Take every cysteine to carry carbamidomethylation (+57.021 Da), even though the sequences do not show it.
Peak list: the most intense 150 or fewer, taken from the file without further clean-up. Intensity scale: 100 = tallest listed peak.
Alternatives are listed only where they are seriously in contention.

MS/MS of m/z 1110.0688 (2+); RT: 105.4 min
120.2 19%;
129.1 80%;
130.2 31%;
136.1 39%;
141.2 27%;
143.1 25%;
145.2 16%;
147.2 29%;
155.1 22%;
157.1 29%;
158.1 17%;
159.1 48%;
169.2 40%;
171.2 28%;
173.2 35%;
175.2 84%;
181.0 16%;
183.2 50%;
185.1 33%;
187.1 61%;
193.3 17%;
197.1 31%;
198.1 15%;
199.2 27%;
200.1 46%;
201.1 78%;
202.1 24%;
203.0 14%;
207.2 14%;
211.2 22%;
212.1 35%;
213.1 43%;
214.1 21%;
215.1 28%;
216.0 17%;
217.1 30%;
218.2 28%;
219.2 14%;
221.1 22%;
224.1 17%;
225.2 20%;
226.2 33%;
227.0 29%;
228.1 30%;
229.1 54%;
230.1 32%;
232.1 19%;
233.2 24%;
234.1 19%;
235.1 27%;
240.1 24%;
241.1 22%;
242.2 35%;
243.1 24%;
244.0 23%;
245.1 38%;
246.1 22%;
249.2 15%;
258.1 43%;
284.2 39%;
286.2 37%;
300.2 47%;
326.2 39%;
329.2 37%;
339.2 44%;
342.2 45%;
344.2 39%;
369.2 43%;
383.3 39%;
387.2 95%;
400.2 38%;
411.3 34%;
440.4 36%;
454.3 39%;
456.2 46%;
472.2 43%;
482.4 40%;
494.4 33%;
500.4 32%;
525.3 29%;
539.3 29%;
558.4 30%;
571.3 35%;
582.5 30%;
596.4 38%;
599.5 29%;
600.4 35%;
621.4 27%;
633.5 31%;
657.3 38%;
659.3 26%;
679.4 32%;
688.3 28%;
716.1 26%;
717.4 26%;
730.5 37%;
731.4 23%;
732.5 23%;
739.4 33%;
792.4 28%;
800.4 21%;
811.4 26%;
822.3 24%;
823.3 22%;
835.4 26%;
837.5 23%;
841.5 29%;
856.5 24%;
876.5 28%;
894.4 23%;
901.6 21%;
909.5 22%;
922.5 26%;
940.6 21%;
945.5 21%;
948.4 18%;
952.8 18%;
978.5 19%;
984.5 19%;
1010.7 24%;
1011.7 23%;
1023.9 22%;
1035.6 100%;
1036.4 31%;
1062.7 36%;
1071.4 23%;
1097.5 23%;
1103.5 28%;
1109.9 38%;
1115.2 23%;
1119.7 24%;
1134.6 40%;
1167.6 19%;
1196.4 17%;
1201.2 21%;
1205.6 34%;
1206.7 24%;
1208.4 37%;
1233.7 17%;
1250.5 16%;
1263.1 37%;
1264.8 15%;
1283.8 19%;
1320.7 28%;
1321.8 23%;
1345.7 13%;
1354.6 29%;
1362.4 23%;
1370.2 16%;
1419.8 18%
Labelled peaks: 175.2: y1, 494.4: y4, 679.4: y6, 792.4: y7, 978.5: y9, 1035.6: y10, 1134.6: y11, 1205.6: y12, 1320.7: y13, 1419.8: y14, 173.2: b2, 387.2: b4, 500.4: b5, 571.3: b6, 800.4: b8, 157.1: y1-H2O, 228.1: y2-H2O, 155.1: b2-H2O, 369.2: b4-H2O, 482.4: b5-H2O, 1167.6: b12-NH3, 145.2: a2, 120.2: Imm-F, 1036.4: y10 13C, 1206.7: y12 13C, 1321.8: y13 13C
Leading candidate: TAVDIAQTVDAVGGELNAFTAR
Estimated confidence: 99%
PTMs: none
Intensity explained: 20%
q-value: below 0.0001
Precursor neutral mass: 2218.123 Da
Order not shown by the fragments: T1-A2, V3-D4, Q7-T8, G14-E15, N17-A18, F19-A21

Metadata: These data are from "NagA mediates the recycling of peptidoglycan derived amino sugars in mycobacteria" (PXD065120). Organism of origin: Mycolicibacterium smegmatis. Conditions of this sample: material: whole cells; medium: Middlebrook 7H9; time: mid-exponential phase (OD600 0.8); genotype: wild type. Peptides were generated by digestion with trypsin. For these measurements the instrument was Orbitrap Fusion. The fragment scans are low resolution (about ±0.5 m/z).